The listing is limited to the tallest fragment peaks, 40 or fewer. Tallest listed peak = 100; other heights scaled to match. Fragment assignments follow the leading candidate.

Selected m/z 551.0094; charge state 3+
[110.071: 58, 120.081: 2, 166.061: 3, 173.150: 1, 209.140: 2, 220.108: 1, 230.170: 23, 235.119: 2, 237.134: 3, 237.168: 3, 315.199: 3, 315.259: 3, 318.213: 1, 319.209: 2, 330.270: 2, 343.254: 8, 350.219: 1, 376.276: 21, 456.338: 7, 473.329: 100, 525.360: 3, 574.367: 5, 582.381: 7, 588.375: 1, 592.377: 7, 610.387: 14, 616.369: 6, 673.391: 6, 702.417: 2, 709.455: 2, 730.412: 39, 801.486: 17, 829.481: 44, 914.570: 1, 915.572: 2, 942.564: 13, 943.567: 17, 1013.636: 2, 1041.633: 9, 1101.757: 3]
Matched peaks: y1 = 376.276, y2 = 473.329, y2++ = 237.168, y3 = 610.387, y4 = 709.455, b1 = 343.254, b2 = 456.338, b3 = 616.369, b4 = 673.391, b5 = 730.412, b6 = 829.481, b7 = 942.564, b8 = 1041.633, y3-H2O = 592.377, a1 = 315.259, a3 = 588.375, a5 = 702.417, a6 = 801.486, a7 = 914.570, a8 = 1013.636, int VH-CO = 209.140, int HP = 235.119, int VH = 237.134, int LVH = 350.219, imm(H) = 110.071, intact tag = 230.170
Best hit: [TMT6plex]-LLC[Carbamidomethyl]GGVLVHPK[TMT6plex]
Estimated probability: 99%
Calculated monoisotopic mass: 1650.0057 Da
Explained intensity: 89%
Backbone bonds with an ion: 10 of 10
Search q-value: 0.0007
Source protein: Kallikrein-13 (KLK13, Q9UKR3)
Taxon: Homo sapiens
Observed mass: 1650.006 Da
Order not fixed by the main ion series: none

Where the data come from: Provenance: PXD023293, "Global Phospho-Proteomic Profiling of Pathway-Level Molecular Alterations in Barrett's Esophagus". The sample under study is from Homo sapiens. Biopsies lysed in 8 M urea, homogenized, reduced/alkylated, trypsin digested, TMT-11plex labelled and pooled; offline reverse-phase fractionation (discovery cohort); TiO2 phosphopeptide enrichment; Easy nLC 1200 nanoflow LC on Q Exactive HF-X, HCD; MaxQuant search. Conditions of this sample: material: esophageal biopsy; multiplexed: Barrett's esophagus, paired adjacent normal and non-Barrett's control biopsies. Enzyme: trypsin. Run on Q Exactive HF-X. The peak lists were processed by MaxQuant, which moves fragments of known charge to their 1+ m/z.